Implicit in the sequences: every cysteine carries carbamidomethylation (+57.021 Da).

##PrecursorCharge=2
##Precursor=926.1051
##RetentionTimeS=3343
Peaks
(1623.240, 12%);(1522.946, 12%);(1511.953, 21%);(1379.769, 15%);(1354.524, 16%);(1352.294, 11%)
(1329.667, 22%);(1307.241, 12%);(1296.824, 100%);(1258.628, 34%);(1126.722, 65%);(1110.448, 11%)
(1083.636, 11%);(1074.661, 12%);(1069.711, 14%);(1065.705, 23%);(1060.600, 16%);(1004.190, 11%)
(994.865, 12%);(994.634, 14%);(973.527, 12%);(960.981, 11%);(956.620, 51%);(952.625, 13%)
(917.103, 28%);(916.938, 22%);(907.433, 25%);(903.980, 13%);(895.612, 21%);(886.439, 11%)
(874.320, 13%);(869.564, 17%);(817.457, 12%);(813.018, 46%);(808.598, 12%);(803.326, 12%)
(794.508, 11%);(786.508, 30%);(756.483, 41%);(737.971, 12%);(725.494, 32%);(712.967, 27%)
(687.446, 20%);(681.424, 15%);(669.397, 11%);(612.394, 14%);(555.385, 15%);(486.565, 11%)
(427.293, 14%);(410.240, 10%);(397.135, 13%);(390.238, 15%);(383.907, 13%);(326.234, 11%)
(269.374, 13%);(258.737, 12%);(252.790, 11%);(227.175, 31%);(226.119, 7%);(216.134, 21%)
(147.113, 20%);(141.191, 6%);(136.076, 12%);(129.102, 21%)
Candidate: ILLSKGLGLGIVAGSLLVK, 99%
Bonds covered: 12 of 18
Neutral mass: 1850.196 Da
Stretches of unproven order: G6-L7, A13-V18
Matched peaks: 147.11 is y1, 687.45 is y7, 786.51 is y8, 956.62 is y10, 1069.71 is y11, 1126.72 is y12, 1296.82 is y14, 712.97 is y15++, 1511.95 is y16, 756.48 is y16++, 813.02 is y17++, 869.56 is y18++, 227.18 is b2, 427.29 is b4, 555.39 is b5, 725.49 is b7, 895.61 is b9, 952.63 is b10, 1065.71 is b11, 129.10 is y1-H2O, 681.42 is b15-H2O++, 737.97 is b16-H2O++, 794.51 is b17-H2O++, 917.10 is prec-H2O++, 216.13 is internal SK

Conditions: Sample conditions: run type: standard. Fragmentation method: HCD. Material: synthetic peptides.